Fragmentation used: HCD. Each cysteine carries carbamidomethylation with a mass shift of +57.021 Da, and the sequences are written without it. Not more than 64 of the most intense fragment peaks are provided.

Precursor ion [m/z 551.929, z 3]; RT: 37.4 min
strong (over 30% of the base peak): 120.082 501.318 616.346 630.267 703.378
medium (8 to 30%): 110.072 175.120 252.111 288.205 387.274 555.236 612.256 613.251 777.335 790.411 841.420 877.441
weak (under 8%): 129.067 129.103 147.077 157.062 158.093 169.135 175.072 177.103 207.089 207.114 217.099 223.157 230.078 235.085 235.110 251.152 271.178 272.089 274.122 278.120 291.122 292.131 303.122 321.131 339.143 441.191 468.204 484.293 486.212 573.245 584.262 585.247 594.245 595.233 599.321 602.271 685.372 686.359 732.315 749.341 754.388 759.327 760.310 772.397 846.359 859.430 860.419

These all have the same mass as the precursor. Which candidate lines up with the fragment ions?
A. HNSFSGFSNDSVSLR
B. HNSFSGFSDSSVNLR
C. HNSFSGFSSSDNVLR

Choice C, HNSFSGFSSSDNVLR. Count the b and y ions that match: 10 for A, 11 for B and 14 for C.

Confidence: 99%
Assignments:
m/z 120.082: Imm-F
m/z 501.318: y4
m/z 630.267: b6
m/z 703.378: y6
m/z 616.346: y5
m/z 790.411: y7
m/z 175.120: y1
m/z 612.256: b6-H2O
m/z 252.111: b2
m/z 288.205: y2
m/z 110.072: Imm-H
m/z 877.441: y8
m/z 777.335: b7
m/z 387.274: y3
m/z 555.236: b5-H2O
m/z 339.143: b3
m/z 157.062: internal SS-H2O
m/z 271.178: y2-NH3
m/z 759.327: b7-H2O
m/z 484.293: y4-NH3
m/z 573.245: b5
m/z 175.072: internal SS
m/z 486.212: b4
m/z 468.204: b4-H2O
m/z 147.077: internal SS-CO
m/z 749.341: a7
m/z 235.085: b2-NH3
m/z 760.310: b7-NH3
m/z 846.359: b8-H2O
m/z 235.110: internal SF
m/z 602.271: a6
m/z 292.131: internal FSG
m/z 321.131: b3-H2O
m/z 158.093: y1-NH3
m/z 217.099: internal SF-H2O
m/z 685.372: y6-H2O
m/z 207.114: internal SF-CO
m/z 599.321: y5-NH3
m/z 274.122: internal FSG-H2O
m/z 278.120: b5-H2O^2
m/z 859.430: y8-H2O
m/z 772.397: y7-H2O
m/z 230.078: internal DN
m/z 860.419: y8-NH3